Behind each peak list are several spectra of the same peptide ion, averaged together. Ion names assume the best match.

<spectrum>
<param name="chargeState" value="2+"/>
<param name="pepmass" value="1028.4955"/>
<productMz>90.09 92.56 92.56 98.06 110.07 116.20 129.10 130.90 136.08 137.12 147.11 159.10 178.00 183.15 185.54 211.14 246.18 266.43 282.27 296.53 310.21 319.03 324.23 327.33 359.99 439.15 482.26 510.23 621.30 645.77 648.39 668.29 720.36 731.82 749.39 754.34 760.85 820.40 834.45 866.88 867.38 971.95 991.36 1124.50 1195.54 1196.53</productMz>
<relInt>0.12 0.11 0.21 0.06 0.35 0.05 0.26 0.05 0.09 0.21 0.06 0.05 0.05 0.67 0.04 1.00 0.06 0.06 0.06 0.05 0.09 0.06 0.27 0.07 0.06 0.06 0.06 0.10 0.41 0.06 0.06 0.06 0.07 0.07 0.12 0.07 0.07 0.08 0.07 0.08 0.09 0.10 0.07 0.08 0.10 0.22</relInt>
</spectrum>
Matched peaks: y1 = 147.11, y2 = 246.18, y6 = 621.30, y7 = 749.39, y10 = 1124.50, y11 = 1195.54, y16^2 = 866.88, y18^2 = 971.95, b2 = 211.14, b3 = 324.23, y1-H2O = 129.10, a2 = 183.15, internal PIV = 310.21, internal GDEH = 439.15, internal PIVGD = 482.26, Imm-H = 110.07, y16^2 iso1 = 867.38
Proposed sequence: IPIVGDEHADMEKGTGC[+57.0215]VK, probability 0.99
Mods: carbamidomethylation on C17
Formula: C86H142N24O30S2
Theoretical neutral mass: 2054.9765 Da
Intensity explained: 62%
Cleavages seen: 9 of 18
From protein: Valine--tRNA ligase (valS, P07118)
Species: Escherichia coli
Order not shown by the fragments: V4-H8, D10-E12, G14-C17

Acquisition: Source species: Escherichia coli. Peptide fragmentation: HCD.